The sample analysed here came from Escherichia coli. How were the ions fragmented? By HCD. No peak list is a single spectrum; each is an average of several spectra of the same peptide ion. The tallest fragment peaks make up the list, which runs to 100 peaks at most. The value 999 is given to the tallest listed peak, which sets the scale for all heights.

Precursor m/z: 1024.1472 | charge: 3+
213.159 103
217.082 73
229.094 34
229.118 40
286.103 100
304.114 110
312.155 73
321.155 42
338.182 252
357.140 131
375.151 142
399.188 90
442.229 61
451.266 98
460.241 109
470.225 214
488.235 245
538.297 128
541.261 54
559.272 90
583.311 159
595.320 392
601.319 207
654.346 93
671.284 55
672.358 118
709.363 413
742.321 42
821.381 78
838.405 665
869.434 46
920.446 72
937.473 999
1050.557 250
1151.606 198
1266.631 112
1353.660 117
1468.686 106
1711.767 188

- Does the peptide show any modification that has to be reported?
  Modifications to report: none.

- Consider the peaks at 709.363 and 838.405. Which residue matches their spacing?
  Gap: 129.042 | Match: glutamate (E) | Residue mass: 129.043

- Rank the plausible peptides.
  ASDTLLAGGTMNNLGGEDSDTIVENGSIYR 0.99

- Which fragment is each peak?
  213.159 -> int(IV) | 217.082 -> int(DT) | 229.094 -> int(NN) | 229.118 -> int(VE) | 286.103 -> int(SDT-H2O) | 304.114 -> int(SDT) | 321.155 -> y2-NH3 | 338.182 -> y2 | 357.140 -> b4-H2O | 375.151 -> b4 | 451.266 -> y3 | 460.241 -> a5 | 470.225 -> b5-H2O | 488.235 -> b5 | 538.297 -> y4 | 583.311 -> b6-H2O | 595.320 -> y5 | 601.319 -> b6 | 654.346 -> b7-H2O | 672.358 -> b7 | 709.363 -> y6 | 821.381 -> y7-NH3 | 838.405 -> y7 | 869.434 -> b10-H2O | 920.446 -> y8-NH3 | 937.473 -> y8 | 1050.557 -> y9 | 1151.606 -> y10 | 1266.631 -> y11 | 1353.660 -> y12 | 1468.686 -> y13 | 1711.767 -> y16

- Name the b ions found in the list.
  b4, b5, b6 and b7.